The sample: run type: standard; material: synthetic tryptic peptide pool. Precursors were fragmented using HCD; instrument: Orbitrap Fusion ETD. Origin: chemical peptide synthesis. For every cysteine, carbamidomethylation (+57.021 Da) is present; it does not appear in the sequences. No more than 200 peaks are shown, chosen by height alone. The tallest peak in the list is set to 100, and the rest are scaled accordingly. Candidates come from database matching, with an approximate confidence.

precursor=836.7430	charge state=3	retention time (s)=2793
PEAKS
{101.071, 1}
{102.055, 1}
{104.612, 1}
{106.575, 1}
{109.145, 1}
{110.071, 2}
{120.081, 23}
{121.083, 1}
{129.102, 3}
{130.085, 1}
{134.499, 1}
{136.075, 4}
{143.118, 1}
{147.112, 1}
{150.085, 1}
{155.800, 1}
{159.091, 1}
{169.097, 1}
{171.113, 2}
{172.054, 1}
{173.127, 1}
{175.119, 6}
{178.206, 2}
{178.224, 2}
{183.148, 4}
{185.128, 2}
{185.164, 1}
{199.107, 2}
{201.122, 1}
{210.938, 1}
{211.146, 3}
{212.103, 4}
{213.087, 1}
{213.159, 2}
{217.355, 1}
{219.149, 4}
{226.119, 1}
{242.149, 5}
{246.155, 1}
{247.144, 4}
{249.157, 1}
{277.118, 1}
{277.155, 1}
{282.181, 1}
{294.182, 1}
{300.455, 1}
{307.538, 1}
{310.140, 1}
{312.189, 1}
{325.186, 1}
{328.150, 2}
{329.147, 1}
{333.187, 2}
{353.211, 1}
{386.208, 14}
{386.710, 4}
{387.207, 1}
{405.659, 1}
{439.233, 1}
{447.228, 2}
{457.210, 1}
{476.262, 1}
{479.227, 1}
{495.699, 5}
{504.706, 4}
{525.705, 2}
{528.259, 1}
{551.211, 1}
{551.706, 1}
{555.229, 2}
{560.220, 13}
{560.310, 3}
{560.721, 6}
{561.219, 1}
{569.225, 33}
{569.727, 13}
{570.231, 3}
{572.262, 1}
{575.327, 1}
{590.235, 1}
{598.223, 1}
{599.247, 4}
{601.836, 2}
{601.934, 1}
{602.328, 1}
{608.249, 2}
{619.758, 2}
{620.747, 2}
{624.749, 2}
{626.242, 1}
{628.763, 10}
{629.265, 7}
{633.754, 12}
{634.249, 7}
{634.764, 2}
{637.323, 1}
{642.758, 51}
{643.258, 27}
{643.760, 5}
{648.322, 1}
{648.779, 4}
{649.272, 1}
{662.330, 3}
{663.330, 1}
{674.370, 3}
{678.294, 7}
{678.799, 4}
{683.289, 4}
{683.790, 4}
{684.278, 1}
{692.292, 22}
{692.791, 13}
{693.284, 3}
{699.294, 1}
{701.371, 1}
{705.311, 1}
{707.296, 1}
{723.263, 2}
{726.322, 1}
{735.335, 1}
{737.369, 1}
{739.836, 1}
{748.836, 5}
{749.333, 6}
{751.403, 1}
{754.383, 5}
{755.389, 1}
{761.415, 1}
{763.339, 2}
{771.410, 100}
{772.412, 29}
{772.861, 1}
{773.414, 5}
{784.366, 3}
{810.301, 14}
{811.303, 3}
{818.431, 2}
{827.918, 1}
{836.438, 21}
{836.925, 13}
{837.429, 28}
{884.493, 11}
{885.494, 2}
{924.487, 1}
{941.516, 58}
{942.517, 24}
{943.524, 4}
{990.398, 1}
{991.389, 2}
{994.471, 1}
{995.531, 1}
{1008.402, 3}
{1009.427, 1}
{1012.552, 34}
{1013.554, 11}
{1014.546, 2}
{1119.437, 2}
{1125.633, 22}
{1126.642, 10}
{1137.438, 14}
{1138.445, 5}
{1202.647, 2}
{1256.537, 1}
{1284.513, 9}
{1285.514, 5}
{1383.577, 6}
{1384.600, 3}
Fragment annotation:
- 175.119: y1 +R
- 246.155: y2 +A
- 333.187: y3 +S
- 447.228: y4 +N
- 560.310: y5 +L
- 771.410: y7 +PN
- 386.208: y7++
- 884.493: y8 +L
- 941.516: y9 +G
- 1012.552: y10 +A
- 1125.633: y11 +L
- 213.087: b2 +PD
- 608.249: b6
- 810.301: b8 +SD
- 405.659: b8++
- 1008.402: b10 +PT
- 504.706: b10++
- 1137.438: b11 +E
- 569.225: b11++
- 1284.513: b12 +F
- 642.758: b12++
- 1383.577: b13 +V
- 692.292: b13++
- 748.836: b14++ +L
- 754.383: y7-NH3
- 924.487: y9-NH3
- 995.531: y10-NH3
- 590.235: b6-H2O
- 990.398: b10-H2O
- 495.699: b10-H2O++
- 1119.437: b11-H2O
- 560.220: b11-H2O++
- 633.754: b12-H2O++
- 683.289: b13-H2O++
- 739.836: b14-H2O++
- 143.118: internal GL-CO
- 171.113: internal GL
- 183.148: internal LP-CO
- 185.128: internal LA
- 185.164: internal VL-CO
- 199.107: internal PT
- 211.146: internal LP
- 212.103: internal PN
- 213.159: internal VL
- 219.149: internal FV-CO
- 242.149: internal LAG
- 247.144: internal FV
- 277.118: internal EF
- 310.140: internal PTE-H2O
- 325.186: internal LPN
- 328.150: internal PTE
- 439.233: internal PNLN
- 102.055: E immonium
- 110.071: H immonium
- 120.081: F immonium
- 121.083: F immonium isotope
- 386.710: y7++ isotope
- 387.207: y7++ 2nd isotope
- 560.721: b11-H2O++ isotope
- 561.219: b11-H2O++ 2nd isotope
- 569.727: b11++ isotope
- 570.231: b11++ 2nd isotope
- 634.249: b12-H2O++ isotope
- 643.258: b12++ isotope
- 643.760: b12++ 2nd isotope
- 683.790: b13-H2O++ isotope
- 692.791: b13++ isotope
- 693.284: b13++ 2nd isotope
- 749.333: b14++ isotope
- 755.389: y7-NH3 isotope
- 772.412: y7 isotope
- 773.414: y7 2nd isotope
- 811.303: b8 isotope
- 885.494: y8 isotope
- 942.517: y9 isotope
- 943.524: y9 2nd isotope
- 1013.554: y10 isotope
- 1014.546: y10 2nd isotope
- 1126.642: y11 isotope
- 1138.445: b11 isotope
- 1285.514: b12 isotope
- 1384.600: b13 isotope
Peptide call: PDGNHSSDPTEFVLAGLPNLNSAR - 99%
Modifications: none | Elemental formula: C107H166N32O38 | Theoretical neutral mass: 2507.2041 Da | Error: +1.2 ppm | Cleavages seen: 16 of 23 | Order not fixed by the main ion series: P1-D2, G3-S6, S7-D8, P9-T10, P18-N19